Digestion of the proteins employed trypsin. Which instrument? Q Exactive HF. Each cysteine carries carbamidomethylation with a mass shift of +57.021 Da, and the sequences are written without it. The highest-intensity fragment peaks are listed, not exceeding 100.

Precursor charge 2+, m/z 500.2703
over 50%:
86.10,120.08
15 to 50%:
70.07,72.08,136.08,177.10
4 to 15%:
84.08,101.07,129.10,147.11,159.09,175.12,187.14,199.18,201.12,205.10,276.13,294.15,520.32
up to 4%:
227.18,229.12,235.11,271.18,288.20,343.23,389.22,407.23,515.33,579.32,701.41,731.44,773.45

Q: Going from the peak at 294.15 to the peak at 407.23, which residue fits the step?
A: The spacing comes out at 113.08. That corresponds to leucine or isoleucine (L/I), residue mass 113.08.

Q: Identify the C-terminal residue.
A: Lysine, K.

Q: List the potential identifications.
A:
1. GFFQLLM[Oxidation]K, probability 99%

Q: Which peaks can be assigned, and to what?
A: 147.11: y1 | 294.15: y2 | 407.23: y3 | 520.32: y4 | 205.10: b2 | 129.10: y1-H2O | 343.23: y3-CH4SO | 389.22: y3-H2O | 731.44: y6-CH4SO | 177.10: a2 | 199.18: int(LL-CO) | 227.18: int(LL) | 276.13: int(FQ) | 84.08: imm. K-NH3 | 86.10: imm. L/I | 101.07: imm. Q | 120.08: imm. F

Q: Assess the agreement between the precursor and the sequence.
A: Computed m/z 500.2702, giving +0.1 ppm error.